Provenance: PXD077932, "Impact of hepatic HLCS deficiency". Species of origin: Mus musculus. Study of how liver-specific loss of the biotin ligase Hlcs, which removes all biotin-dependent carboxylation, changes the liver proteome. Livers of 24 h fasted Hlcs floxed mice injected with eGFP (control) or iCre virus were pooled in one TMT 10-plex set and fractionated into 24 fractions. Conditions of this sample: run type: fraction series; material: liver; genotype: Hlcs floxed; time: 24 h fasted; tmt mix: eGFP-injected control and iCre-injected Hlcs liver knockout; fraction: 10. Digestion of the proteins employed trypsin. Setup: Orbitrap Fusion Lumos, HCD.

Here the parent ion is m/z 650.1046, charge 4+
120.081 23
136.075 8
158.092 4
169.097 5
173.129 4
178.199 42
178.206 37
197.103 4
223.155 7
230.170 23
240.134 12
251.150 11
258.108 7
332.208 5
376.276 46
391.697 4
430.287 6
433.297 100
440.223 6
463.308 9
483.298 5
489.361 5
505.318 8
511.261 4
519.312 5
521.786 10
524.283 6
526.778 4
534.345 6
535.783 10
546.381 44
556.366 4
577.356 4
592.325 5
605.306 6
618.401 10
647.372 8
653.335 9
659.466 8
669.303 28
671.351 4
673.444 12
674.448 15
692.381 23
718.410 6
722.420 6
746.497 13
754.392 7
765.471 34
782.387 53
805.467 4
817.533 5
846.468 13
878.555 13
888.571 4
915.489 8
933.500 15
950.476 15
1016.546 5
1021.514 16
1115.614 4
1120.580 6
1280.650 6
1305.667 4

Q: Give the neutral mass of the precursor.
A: The value is 2596.389 Da, the product of (m/z − 1.00728) and 4.

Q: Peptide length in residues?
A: Peptide length = 23 residues.

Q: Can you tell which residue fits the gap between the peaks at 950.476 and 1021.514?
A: Gap 71.038: alanine (A), residue mass 71.037.

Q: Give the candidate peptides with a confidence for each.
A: HLVM[+15.9949]GDIPAAVNAFQEAASLLGK[+229.1629] (99%)

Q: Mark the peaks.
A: {"120.081": "immonium F", "169.097": "int PA", "223.155": "a2", "230.170": "tag ion", "240.134": "int PAA", "251.150": "b2", "258.108": "int QE", "332.208": "b3-H2O", "376.276": "y1", "391.697": "b7++", "433.297": "y2", "440.223": "b8++", "511.261": "b10++", "524.283": "int PAAVNA", "546.381": "y3", "605.306": "b6-CH4SO", "653.335": "b13++", "659.466": "y4", "669.303": "b6", "746.497": "y5", "754.392": "a7", "782.387": "b7", "817.533": "y6", "888.571": "y7", "950.476": "b9", "1021.514": "b10", "1120.580": "b11", "1305.667": "b13"}

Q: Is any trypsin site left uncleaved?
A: None present.